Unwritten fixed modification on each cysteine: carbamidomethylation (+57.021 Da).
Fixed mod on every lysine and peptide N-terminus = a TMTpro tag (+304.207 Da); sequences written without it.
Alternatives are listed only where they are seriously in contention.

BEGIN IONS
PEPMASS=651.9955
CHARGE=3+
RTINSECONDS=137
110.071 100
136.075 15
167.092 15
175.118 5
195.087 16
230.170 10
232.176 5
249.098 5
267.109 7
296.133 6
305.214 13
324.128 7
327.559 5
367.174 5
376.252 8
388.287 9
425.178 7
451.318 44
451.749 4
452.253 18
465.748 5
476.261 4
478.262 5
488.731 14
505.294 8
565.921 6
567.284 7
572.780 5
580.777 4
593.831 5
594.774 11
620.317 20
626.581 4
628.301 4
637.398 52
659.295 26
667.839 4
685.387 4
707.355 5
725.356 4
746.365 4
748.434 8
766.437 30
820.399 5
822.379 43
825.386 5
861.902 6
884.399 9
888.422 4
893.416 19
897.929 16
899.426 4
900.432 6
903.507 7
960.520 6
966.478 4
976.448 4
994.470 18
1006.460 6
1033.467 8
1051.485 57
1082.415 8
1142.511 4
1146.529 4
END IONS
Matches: {"AEDSDATGHEWK": "99%"}
Molecular formula: C72[13C]14H130N18[15N]4O29
Theoretical neutral mass: 1952.9725 Da
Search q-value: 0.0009
Protein match: Ankyrin-1 (ANK1, P16157)
Protein positions: 1590-1601
Organism: Homo sapiens
Precursor neutral mass: 1952.965 Da
Residues whose order the peaks leave open: none
Labelled peaks: immonium H at 110.071, internal GH-28 at 167.092, internal GH at 195.087, internal HE-18 at 249.098, internal HE at 267.109, internal TGH at 296.133, tag ion at 305.214, internal GHE at 324.128, internal ATGH at 367.174, b1 at 376.252, internal TGHE at 425.178, y1 at 451.318, y4^2+ at 452.253, b2 at 505.294, b9^2+ at 594.774, b3 at 620.317, y2 at 637.398, b10^2+ at 659.295, y9^2+ at 667.839, b4 at 707.355, y10^2+ at 725.356, y3-18 at 748.434, y3 at 766.437, b5 at 822.379, b6 at 893.416, y4 at 903.507, y5 at 960.520, b7-18 at 976.448, b7 at 994.470, b8-18 at 1033.467, b8 at 1051.485

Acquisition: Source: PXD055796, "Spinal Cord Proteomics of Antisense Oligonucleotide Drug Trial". The specimen is from Homo sapiens. Sample conditions: run type: fraction series; material: spinal cord tissue; extract: high-pH reversed-phase peptide fraction; fraction: 43. Proteolysis was carried out with trypsin. Mass spectrometer Orbitrap Astral, fragmentation HCD.